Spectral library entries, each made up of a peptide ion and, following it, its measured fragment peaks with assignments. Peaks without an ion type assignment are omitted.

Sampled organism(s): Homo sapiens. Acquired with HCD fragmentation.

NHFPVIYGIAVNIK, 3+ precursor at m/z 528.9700
mz=136.0769, intensity=100, ion=immonium Y
mz=143.1191, intensity=15, ion=internal GI-CO
mz=147.1140, intensity=8, ion=y1
mz=171.1142, intensity=10, ion=internal GI
mz=214.1200, intensity=9, ion=internal VN
mz=221.0939, intensity=9, ion=internal YG
mz=235.0843, intensity=15, ion=b2-NH3
mz=252.1112, intensity=41, ion=b2
mz=260.1990, intensity=12, ion=y2
mz=285.1596, intensity=20, ion=internal AVN
mz=357.2169, intensity=10, ion=y3-NH3
mz=374.2427, intensity=23, ion=y3
mz=381.1701, intensity=10, ion=b3-H2O
mz=382.1535, intensity=13, ion=b3-NH3
mz=399.1810, intensity=83, ion=b3
mz=473.3134, intensity=30, ion=y4
mz=496.2334, intensity=8, ion=b4
mz=544.3499, intensity=67, ion=y5
mz=578.2780, intensity=8, ion=b5-NH3
mz=595.3034, intensity=51, ion=b5
mz=657.4324, intensity=15, ion=y6
mz=708.3885, intensity=30, ion=b6
mz=714.4580, intensity=51, ion=y7
mz=877.5188, intensity=16, ion=y8
mz=928.4768, intensity=10, ion=b8
Confidence: 0.99

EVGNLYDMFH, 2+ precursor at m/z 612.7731
mz=110.0725, intensity=26, ion=immonium H
mz=120.0819, intensity=5, ion=immonium F
mz=136.0768, intensity=8, ion=immonium Y
mz=156.0780, intensity=97, ion=y1
mz=172.0730, intensity=27, ion=internal GN
mz=201.1250, intensity=100, ion=a2
mz=211.1094, intensity=32, ion=b2-H2O
mz=229.1201, intensity=13, ion=b2
mz=268.1318, intensity=7, ion=b3-H2O
mz=271.1427, intensity=4, ion=internal VGN
mz=279.0980, intensity=7, ion=internal YD
mz=285.1363, intensity=8, ion=y2-H2O
mz=285.1590, intensity=8, ion=internal GNL
mz=303.1474, intensity=49, ion=y2
mz=382.1754, intensity=21, ion=b4-H2O
mz=383.1577, intensity=12, ion=b4-NH3
mz=392.1836, intensity=9, ion=internal LYD
mz=410.1409, intensity=9, ion=internal YDM
mz=434.1886, intensity=26, ion=y3
mz=495.2606, intensity=26, ion=b5-H2O
mz=549.2170, intensity=54, ion=y4
mz=712.2810, intensity=62, ion=y5
mz=825.3650, intensity=21, ion=y6
mz=939.4129, intensity=5, ion=y7
mz=979.4046, intensity=8, ion=y8-NH3
mz=996.4318, intensity=38, ion=y8
Confidence: 0.99